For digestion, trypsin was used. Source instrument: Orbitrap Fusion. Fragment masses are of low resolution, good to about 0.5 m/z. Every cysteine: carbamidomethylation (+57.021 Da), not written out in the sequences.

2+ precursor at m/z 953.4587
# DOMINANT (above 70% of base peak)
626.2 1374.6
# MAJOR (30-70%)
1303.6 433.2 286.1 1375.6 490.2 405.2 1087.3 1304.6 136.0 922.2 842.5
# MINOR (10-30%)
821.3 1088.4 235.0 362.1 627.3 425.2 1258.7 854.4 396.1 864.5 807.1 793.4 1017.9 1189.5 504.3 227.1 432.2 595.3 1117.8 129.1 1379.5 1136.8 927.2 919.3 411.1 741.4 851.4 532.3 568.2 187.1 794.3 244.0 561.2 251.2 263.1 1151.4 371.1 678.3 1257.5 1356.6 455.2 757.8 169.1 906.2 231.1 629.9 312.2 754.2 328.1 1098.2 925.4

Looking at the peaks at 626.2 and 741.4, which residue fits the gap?
The residue matching the gap of 115.2 is aspartate (D), residue mass 115.0.

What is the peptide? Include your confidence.
1. AVDFVAGGTYALDGHQER (confidence 99%)

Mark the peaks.
- 136.0: imm. Y
- 286.1: b_3
- 405.2: a_4
- 432.2: y_3
- 433.2: b_4
- 504.3: a_5
- 532.3: b_5
- 595.3: y_10 2+
- 626.2: y_5
- 627.3: y_5 iso1
- 741.4: y_6
- 854.4: y_7
- 925.4: y_8
- 1088.4: y_9
- 1189.5: y_10
- 1303.6: y_12
- 1304.6: y_12 iso1
- 1356.6: y_13-H2O
- 1374.6: y_13
- 1375.6: y_13 iso1

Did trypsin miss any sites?
No site was missed.